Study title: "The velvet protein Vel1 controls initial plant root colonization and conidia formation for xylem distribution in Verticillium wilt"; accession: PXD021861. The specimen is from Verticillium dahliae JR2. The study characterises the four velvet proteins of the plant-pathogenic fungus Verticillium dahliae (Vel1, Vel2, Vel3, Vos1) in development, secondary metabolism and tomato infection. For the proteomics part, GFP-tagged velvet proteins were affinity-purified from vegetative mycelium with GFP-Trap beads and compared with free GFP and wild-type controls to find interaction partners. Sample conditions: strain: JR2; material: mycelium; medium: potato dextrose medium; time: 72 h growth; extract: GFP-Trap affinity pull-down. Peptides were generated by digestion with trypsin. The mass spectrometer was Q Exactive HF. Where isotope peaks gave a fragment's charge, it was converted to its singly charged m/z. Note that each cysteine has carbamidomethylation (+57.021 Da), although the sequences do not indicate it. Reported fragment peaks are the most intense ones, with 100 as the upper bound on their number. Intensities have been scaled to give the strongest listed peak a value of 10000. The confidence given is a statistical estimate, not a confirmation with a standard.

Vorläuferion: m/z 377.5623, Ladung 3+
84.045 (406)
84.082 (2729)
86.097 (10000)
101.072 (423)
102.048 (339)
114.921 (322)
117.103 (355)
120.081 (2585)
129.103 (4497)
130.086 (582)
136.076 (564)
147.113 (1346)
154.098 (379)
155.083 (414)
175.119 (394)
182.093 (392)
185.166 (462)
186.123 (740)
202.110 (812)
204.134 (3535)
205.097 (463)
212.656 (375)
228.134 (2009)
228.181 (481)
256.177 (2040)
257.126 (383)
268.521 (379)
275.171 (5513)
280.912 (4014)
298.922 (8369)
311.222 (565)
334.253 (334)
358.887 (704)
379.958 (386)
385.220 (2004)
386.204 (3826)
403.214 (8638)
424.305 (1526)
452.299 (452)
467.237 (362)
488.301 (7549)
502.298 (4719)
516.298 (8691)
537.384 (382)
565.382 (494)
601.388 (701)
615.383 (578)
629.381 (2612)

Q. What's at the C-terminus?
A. Lysine [K].

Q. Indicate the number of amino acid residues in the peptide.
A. Residues: 10.

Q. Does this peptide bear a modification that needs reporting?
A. Yes - oxidation on M3.

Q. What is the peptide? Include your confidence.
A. RVM[+15.9949]LLVQAGK
Assignment confidence: 99%

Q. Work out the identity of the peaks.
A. immonium Q-NH3 (84.045); immonium K-NH3 (84.082); immonium L/I (86.097); immonium Q (101.072); y1-H2O (129.103); y1-NH3 (130.086); y1 (147.113); y2-H2O (186.123); b3^2 (202.110); y2 (204.134); int VQ (228.134); a2 (228.181); b2 (256.177); int QAG (257.126); y3 (275.171); y4-H2O (385.220); y4-NH3 (386.204); b3 (403.214); b4-CH4SO (452.299); a4 (488.301); y5 (502.298); b4 (516.298); b5-CH4SO (565.382); a5 (601.388); y6 (615.383); b5 (629.381)

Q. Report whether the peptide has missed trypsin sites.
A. Count: 1. Location: after R1.

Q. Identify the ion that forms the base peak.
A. m/z 86.097 represents immonium L/I, namely the immonium ion of leucine or isoleucine.

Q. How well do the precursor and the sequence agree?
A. The m/z calculates to 377.5620, so the error is +0.8 ppm.